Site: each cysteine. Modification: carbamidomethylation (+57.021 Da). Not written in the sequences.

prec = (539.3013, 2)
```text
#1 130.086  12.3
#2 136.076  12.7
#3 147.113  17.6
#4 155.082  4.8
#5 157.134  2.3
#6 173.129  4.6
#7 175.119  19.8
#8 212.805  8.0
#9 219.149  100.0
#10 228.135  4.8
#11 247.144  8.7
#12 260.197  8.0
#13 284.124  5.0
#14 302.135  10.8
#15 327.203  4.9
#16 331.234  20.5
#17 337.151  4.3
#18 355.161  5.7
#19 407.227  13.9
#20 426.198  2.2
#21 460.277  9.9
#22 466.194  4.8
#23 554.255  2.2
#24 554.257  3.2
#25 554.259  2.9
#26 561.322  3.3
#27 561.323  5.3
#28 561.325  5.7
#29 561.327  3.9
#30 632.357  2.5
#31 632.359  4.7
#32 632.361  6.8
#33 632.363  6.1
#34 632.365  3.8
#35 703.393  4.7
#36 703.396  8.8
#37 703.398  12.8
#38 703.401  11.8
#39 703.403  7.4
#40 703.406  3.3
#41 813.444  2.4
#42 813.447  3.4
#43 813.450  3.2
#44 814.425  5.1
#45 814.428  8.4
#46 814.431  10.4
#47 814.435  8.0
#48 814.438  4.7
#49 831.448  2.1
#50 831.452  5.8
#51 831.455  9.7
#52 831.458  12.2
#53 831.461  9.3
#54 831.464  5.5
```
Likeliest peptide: FVQAATEALK
Confidence: confident
Theoretical neutral mass: 1076.5866 Da; Intensity explained: 55%; Cleavages seen: 8 of 9; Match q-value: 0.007; Termini: one end was not made by the enzyme
Fragment matches: {"130.086": "y1-NH3", "147.113": "y1", "219.149": "a2", "228.135": "int VQ", "247.144": "b2", "260.197": "y2", "284.124": "int ATE-H2O", "302.135": "int ATE", "331.234": "y3", "407.227": "y8-H2O++", "460.277": "y4", "561.323": "y5", "632.361": "y6", "703.398": "y7", "813.447": "y8-H2O", "814.431": "y8-NH3", "831.458": "y8"}

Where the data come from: Proteins were subjected to digestion with trypsin. Acquisition instrument: Q Exactive HF.